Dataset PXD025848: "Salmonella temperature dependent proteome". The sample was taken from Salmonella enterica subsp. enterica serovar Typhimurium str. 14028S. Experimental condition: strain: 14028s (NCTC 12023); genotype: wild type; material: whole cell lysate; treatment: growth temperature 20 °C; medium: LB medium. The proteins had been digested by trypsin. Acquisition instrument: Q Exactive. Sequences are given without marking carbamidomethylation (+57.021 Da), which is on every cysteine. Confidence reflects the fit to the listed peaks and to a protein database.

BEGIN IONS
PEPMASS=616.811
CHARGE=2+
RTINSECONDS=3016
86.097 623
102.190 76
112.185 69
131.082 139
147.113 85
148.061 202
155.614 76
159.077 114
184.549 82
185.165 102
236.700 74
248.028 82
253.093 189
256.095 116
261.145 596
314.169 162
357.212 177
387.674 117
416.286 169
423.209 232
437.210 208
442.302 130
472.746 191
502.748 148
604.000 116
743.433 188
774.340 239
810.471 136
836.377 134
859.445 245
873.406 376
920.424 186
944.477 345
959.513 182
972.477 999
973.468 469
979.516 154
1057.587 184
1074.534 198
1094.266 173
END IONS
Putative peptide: ASDSEQRVVIE [confident]
Modified residues: none
Molecular formula: C50H85N15O21
Calculated mass: 1231.6044 Da
Explained intensity: 55%
What each peak is:
m/z 148.06: y1 +E
m/z 261.15: y2 +I
m/z 743.43: y6
m/z 959.51: y8 +SE
m/z 1074.53: y9 +D
m/z 159.08: b2 +AS
m/z 774.34: b7
m/z 387.67: b7++
m/z 873.41: b8 +V
m/z 437.21: b8++
m/z 972.48: b9 +V
m/z 256.10: b3-H2O
m/z 131.08: a2
m/z 944.48: a9
m/z 86.10: imm. L/I